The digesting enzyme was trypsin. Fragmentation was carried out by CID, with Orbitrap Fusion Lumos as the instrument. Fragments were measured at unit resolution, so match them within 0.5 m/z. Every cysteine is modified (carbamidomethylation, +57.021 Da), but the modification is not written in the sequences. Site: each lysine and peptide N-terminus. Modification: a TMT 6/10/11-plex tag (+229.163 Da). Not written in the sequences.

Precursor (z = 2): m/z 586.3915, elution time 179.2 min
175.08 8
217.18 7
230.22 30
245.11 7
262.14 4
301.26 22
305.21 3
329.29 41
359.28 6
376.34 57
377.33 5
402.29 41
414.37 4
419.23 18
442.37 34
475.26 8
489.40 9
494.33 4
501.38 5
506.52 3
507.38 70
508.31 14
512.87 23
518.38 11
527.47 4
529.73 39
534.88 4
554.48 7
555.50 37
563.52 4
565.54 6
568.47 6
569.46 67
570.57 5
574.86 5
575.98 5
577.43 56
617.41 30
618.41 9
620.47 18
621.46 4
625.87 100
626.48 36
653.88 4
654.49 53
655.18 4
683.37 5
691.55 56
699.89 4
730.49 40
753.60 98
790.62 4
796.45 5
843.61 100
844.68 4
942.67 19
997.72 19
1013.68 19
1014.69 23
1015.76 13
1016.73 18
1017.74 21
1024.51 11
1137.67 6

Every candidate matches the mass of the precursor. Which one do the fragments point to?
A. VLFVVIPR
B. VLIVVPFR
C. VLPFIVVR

Select B (VLIVVPFR). b and y ions that find a matching peak: 6 for A, 12 for B and 6 for C.

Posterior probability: 99%
Annotation: y7 843.61 | b5 753.60 | prec-H2O^2 577.43 | b4 654.49 | b1 329.29 | y3-NH3 402.29 | y6 730.49 | b3 555.50 | b2 442.37 | y5 617.41 | a1 301.26 | b7 997.72 | y3 419.23 | y4 518.38 | y5 iso1 618.41 | y1 175.08 | y4-NH3 501.38 | y7 iso1 844.68 | a2 414.37 | a3 527.47 | y2-NH3 305.21